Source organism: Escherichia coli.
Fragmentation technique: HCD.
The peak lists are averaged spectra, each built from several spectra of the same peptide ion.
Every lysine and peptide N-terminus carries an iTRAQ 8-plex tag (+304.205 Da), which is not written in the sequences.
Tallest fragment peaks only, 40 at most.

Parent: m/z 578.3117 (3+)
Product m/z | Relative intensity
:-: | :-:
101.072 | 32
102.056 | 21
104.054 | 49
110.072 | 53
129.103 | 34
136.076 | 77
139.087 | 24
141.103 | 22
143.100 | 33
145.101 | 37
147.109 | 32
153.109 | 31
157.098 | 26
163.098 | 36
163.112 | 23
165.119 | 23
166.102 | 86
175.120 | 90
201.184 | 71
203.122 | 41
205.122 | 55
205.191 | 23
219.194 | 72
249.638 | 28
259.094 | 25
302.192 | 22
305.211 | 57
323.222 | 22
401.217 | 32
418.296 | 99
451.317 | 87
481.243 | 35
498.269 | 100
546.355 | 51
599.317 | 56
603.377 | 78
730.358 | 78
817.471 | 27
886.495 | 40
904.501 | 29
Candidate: LQGVDSVMTPPER
Conf.: 99%
Modifications: only the fixed ones
Elemental formula: C67[13C]7H125N20[15N]O24S
Matched intensity: 52%
From protein: Probable acrylyl-CoA reductase AcuI (acuI, P26646)
Organism: Escherichia coli
Labelled peaks: 175.120 [y1] | 401.217 [y3] | 498.269 [y4] | 249.638 [y4 2+] | 599.317 [y5] | 730.358 [y6] | 418.296 [b1] | 546.355 [b2] | 603.377 [b3] | 817.471 [b5] | 904.501 [b6] | 481.243 [y4-NH3] | 886.495 [b6-H2O] | 129.103 [int GV-CO] | 157.098 [int GV] | 101.072 [imm(Q)] | 102.056 [imm(E)] | 104.054 [imm(M)] | 305.211 [whole tag]